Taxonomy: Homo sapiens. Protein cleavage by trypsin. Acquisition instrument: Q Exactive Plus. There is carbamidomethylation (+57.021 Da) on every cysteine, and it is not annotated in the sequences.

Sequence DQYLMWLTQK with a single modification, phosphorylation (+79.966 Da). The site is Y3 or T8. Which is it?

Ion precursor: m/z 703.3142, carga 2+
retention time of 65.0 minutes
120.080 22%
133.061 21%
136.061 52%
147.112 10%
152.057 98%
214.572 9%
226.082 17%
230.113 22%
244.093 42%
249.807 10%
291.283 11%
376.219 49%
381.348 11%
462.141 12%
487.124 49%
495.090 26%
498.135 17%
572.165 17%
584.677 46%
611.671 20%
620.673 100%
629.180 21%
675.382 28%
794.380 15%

Position of the modification: Y3. Written out: DQY[+79.9663]LMWLTQK. Putting the modification on Y3 matches y3 at 376.219, b3 at 487.124 and y5 at 675.382; putting it on T8 does not.

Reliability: 0.98
Ions assigned: {"y1": 147.112, "b2-H2O": 226.082, "b2": 244.093, "y3": 376.219, "b3": 487.124, "y5": 675.382}